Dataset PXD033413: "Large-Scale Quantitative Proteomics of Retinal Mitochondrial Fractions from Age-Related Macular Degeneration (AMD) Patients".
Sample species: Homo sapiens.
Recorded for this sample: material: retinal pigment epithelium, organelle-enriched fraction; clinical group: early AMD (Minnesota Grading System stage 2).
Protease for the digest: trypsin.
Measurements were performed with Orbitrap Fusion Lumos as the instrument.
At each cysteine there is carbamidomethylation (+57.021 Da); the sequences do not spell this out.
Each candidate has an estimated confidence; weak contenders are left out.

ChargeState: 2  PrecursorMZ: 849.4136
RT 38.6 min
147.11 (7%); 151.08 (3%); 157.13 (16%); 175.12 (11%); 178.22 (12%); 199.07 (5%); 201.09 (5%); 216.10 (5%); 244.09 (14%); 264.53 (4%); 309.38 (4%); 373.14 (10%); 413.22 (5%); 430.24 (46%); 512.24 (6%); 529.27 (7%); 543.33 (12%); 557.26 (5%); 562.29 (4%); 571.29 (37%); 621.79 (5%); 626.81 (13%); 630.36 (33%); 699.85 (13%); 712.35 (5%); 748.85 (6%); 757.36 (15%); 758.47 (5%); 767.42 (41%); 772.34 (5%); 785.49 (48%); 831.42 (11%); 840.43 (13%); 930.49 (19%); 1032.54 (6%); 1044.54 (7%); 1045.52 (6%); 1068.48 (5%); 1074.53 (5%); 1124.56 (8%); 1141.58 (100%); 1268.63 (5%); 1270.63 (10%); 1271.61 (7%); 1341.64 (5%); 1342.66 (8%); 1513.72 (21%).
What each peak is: 175.12 y1, 430.24 y4, 543.33 y5, 630.36 y6, 767.42 y7, 930.49 y8, 1044.54 y9, 1141.58 y10, 571.29 y10(2+), 1270.63 y11, 699.85 y13(2+), 1513.72 y14, 757.36 y14(2+), 557.26 b6, 1068.48 b10, 413.22 y4-NH3, 1124.56 y10-NH3, 562.29 y10-H2O(2+), 626.81 y11-H2O(2+), 748.85 y14-NH3(2+), 157.13 a2, 529.27 a6, 201.09 AE internal, 244.09 N(deam)GA internal, 373.14 N(deam)GAE internal, 712.35 PNYHSL internal
Ranked matches: {"ALN(deam)GAEPNYHSLPSAR": "firm, 99%"}
Chemical formula: C73H112N22O25; Theoretical neutral mass: 1696.8169 Da; Matched intensity: 73%; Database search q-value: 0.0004; Protein match: Ragulator complex protein LAMTOR1 (LAMTOR1, Q6IAA8); Position in protein: 32-47; Species: Homo sapiens; Residues whose order the peaks leave open: A1-L2, G4-A5, P13-A15